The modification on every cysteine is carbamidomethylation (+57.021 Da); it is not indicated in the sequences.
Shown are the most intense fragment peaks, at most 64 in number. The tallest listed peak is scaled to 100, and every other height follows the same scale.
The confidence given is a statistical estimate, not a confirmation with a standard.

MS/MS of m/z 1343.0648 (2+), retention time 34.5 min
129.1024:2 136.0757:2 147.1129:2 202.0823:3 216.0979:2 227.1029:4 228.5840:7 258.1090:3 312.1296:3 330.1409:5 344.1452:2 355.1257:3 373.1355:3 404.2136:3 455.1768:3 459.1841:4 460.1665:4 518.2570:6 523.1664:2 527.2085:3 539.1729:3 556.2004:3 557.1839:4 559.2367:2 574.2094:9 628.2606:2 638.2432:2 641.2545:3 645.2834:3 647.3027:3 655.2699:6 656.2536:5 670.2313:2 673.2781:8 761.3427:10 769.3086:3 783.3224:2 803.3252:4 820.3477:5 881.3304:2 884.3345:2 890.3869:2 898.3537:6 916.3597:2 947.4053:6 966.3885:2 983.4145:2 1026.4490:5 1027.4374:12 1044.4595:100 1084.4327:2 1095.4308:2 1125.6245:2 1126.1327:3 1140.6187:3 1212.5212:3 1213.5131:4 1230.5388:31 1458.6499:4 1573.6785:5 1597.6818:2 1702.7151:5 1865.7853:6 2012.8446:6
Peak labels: 1044.46 [y10+]; 1230.54 [y11+]; 1027.44 [y10-NH3+]; 761.34 [y7+]; 574.21 [b5+]; 673.28 [b6+]; 1865.79 [y16+]; 518.26 [y5+]; 947.41 [y9+]; 655.27 [b6-H2O+]; 2012.84 [y17+]; 1702.72 [y15+]; 656.25 [b6-NH3+]; 820.35 [b7+]; 330.14 [b3+]; 1026.45 [y10-H2O+]; 1573.68 [y14+]; 1213.51 [y11-NH3+]; 1458.65 [y13+]; 803.33 [b7-NH3+]; 557.18 [b5-NH3+]; 459.18 [b4+]; 460.17 [int SQED]; 641.25 [int PGENEN]; 373.14 [int QED]; 404.21 [y4+]; 647.30 [y6+]; 1212.52 [y11-H2O+]; 258.11 [int QE]; 556.20 [b5-H2O+]; 527.21 [int PGENE]; 312.13 [b3-H2O+]; 355.13 [int QED-H2O]; 645.28 [a6+]; 202.08 [b2+]; 129.10 [y1-H2O+]; 216.10 [int SQ]; 1095.43 [b9-NH3+]; 344.15 [int EDV]; 136.08 [imm(Y)]; 966.39 [b8-NH3+]; 523.17 [int YEDD]; 890.39 [y8+]; 983.41 [b8+]; 147.11 [y1+]
Top candidate: NSQEDVFYEDDIWPGENENGAEK (confidence 99%)
Mods: none
Share of listed intensity explained: 86%
Cleavages seen: 18 of 22
Source protein: 5'-3' exoribonuclease 1 (XRN1, Q8IZH2)
Residues: 1004-1026
Protein's organism: Homo sapiens
Stretches of unproven order: N1-S2, D11-I12, G20-E22

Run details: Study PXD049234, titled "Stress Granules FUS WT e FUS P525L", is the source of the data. The sample was prepared from Homo sapiens. The study characterises the protein content of stress granules in a neural human cell model carrying wild-type FUS or the ALS-linked FUS P525L mutant. Stress granules induced by arsenite were immunoprecipitated through GFP-tagged G3BP1, with beads-only controls, in triplicate. Arsenite-induced stress granules enriched by mild lysis and differential centrifugation, immunoprecipitated via GFP-G3BP1 on magnetic beads; on-bead reduction, alkylation, digestion, desalting; LC-MS/MS on Orbitrap Exploris 480, positive ESI. The digest was prepared with trypsin. MS instrument: Orbitrap Exploris 480 | fragmentation: HCD.